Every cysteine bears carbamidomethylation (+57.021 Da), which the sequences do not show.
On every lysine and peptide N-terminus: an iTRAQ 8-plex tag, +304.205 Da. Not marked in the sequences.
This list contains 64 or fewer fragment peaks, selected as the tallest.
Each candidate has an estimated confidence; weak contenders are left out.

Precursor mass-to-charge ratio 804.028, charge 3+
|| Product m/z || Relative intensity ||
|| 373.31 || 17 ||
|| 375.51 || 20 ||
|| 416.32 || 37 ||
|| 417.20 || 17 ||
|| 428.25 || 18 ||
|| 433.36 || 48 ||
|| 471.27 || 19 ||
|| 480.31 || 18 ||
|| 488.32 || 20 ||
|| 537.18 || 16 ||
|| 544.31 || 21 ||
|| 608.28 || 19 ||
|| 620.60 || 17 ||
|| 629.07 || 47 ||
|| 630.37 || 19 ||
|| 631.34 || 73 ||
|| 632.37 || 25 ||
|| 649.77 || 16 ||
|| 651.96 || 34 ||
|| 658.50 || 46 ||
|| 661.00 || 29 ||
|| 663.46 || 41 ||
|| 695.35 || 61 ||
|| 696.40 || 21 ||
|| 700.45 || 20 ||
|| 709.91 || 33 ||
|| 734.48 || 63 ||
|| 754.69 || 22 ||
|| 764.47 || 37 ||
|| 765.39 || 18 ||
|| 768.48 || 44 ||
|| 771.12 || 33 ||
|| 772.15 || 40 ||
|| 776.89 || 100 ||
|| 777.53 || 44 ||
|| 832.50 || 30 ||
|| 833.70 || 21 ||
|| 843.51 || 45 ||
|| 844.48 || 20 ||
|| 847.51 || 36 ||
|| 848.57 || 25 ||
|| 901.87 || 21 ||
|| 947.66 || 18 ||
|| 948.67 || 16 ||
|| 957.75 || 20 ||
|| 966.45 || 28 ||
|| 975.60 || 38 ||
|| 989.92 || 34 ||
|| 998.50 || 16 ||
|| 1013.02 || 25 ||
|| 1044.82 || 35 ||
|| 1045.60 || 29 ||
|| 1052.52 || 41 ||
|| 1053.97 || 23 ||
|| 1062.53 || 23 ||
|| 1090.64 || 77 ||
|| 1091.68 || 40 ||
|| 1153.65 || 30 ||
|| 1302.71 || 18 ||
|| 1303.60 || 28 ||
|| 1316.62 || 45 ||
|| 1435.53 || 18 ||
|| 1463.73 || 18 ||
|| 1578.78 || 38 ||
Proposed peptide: QTEALQDEEDDHSQM[Oxidation]GTR
Confidence: 0.99
Elemental formula: C88[13C]7H152N29[15N]O41S | Theoretical neutral mass: 2409.0657 Da | Cleavages seen: 12 of 17 | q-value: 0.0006 | Protein: Pyridoxal-dependent decarboxylase domain-containing protein 1 (Pdxdc1, G3V6B0) | Position in protein: 762-779 | Stretches of unproven order: T2-E3, M15-R18
Annotation: 480.31 y4, 608.28 y5, 695.35 y6, 832.50 y7, 1062.53 y9, 661.00 y11 2+, 1435.53 y12, 433.36 b1, 663.46 b3, 734.48 b4, 847.51 b5, 975.60 b6, 488.32 b6 2+, 1090.64 b7, 1463.73 b10, 1578.78 b11, 901.87 b13 2+, 696.40 y6 iso1, 848.57 b5 iso1, 1091.68 b7 iso1

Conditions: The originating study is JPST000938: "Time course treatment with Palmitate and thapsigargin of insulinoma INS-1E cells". Sampled organism(s): Rattus rattus. Digestion of the proteins employed trypsin. Instrument used: LTQ Orbitrap Velos. Fragmentation used: CID. The fragment scans are low resolution (about ±0.5 m/z).